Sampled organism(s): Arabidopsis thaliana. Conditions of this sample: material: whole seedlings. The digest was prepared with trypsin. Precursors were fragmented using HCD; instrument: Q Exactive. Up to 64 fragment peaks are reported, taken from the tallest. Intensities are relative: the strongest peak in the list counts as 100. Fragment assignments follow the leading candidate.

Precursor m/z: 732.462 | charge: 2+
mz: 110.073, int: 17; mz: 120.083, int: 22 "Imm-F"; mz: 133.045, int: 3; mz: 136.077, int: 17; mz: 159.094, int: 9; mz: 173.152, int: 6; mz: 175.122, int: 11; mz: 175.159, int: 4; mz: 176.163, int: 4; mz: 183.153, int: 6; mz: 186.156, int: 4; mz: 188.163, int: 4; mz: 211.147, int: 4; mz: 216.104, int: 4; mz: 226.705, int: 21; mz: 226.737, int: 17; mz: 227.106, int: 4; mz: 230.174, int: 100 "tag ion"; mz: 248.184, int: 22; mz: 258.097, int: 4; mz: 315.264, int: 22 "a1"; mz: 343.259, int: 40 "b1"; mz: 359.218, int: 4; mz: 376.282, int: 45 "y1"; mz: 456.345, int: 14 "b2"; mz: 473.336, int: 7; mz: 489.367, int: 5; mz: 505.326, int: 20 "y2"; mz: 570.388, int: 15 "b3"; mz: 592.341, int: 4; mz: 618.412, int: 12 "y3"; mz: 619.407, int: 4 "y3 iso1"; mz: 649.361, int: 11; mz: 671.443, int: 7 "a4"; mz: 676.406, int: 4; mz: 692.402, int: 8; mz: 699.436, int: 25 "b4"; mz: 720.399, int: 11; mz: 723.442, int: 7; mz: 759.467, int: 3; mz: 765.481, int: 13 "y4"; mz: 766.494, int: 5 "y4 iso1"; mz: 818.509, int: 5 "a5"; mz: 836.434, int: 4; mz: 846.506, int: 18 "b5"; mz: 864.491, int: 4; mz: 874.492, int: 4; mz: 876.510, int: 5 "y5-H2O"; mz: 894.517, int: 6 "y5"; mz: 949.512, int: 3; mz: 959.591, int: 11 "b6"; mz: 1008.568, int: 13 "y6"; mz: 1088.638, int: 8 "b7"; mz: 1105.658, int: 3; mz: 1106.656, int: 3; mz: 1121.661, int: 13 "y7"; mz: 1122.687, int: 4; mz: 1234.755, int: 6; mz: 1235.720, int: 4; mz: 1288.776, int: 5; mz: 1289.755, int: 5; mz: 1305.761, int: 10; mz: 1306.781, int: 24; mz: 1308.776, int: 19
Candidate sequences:
- [+229.1629]-LLNEFIEK[+229.1629] | probable
- [+229.1629]-ILNEFIEK[+229.1629] | outside chance
I/L variants: identical fragment masses.
Modified residues: a TMT 6/10/11-plex tag on the N-terminus and a TMT 6/10/11-plex tag on K8
Calculated mass: 1462.8801 Da
Intensity explained: 57%
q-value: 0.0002
Measured neutral mass: 1462.909 Da
Stretches of unproven order: none